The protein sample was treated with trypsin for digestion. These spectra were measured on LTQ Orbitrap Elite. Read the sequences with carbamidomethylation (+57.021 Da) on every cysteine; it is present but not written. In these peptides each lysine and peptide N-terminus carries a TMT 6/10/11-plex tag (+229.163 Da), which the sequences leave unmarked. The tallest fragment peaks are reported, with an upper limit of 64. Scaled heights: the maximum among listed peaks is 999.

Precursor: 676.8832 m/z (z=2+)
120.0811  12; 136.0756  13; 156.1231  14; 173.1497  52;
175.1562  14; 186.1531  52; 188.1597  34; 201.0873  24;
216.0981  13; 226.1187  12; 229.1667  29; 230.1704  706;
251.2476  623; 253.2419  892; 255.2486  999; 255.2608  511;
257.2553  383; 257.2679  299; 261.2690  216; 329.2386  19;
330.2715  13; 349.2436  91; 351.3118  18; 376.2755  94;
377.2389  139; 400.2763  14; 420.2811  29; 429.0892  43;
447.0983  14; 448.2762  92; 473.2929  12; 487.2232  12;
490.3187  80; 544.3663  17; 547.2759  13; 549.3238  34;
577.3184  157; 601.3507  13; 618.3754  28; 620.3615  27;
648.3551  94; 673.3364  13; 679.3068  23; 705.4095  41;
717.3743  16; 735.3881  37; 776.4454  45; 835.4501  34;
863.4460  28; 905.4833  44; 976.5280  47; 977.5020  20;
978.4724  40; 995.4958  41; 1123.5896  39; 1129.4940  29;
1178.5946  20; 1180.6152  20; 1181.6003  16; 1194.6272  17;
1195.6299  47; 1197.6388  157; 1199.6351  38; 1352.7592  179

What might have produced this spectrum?
* FAEASQNK (99%)

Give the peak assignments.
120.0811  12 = F immonium; 136.0756  13 = ?; 156.1231  14 = ?; 173.1497  52 = ?;
175.1562  14 = ?; 186.1531  52 = ?; 188.1597  34 = ?; 201.0873  24 = ?;
216.0981  13 = ?; 226.1187  12 = ?; 229.1667  29 = ?; 230.1704  706 = intact tag;
251.2476  623 = ?; 253.2419  892 = ?; 255.2486  999 = ?; 255.2608  511 = ?;
257.2553  383 = ?; 257.2679  299 = ?; 261.2690  216 = ?; 329.2386  19 = ?;
330.2715  13 = ?; 349.2436  91 = a1; 351.3118  18 = ?; 376.2755  94 = y1;
377.2389  139 = b1; 400.2763  14 = ?; 420.2811  29 = a2; 429.0892  43 = ?;
447.0983  14 = ?; 448.2762  92 = b2; 473.2929  12 = y2-NH3; 487.2232  12 = ?;
490.3187  80 = y2; 544.3663  17 = ?; 547.2759  13 = ?; 549.3238  34 = a3;
577.3184  157 = b3; 601.3507  13 = y3-NH3; 618.3754  28 = y3; 620.3615  27 = a4;
648.3551  94 = b4; 673.3364  13 = ?; 679.3068  23 = ?; 705.4095  41 = y4;
717.3743  16 = b5-H2O; 735.3881  37 = b5; 776.4454  45 = y5; 835.4501  34 = a6;
863.4460  28 = b6; 905.4833  44 = y6; 976.5280  47 = y7; 977.5020  20 = ?;
978.4724  40 = ?; 995.4958  41 = ?; 1123.5896  39 = ?; 1129.4940  29 = ?;
1178.5946  20 = ?; 1180.6152  20 = ?; 1181.6003  16 = ?; 1194.6272  17 = ?;
1195.6299  47 = ?; 1197.6388  157 = ?; 1199.6351  38 = ?; 1352.7592  179 = precursor

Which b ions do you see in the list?
b1, b2, b3, b4, b5 and b6.

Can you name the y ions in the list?
y1, y2, y3, y4, y5, y6 and y7.

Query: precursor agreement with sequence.
Expected m/z 676.8824; deviation +1.2 ppm.

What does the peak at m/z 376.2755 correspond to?
m/z 376.2755 = y1; the last residue (K), charge 1+.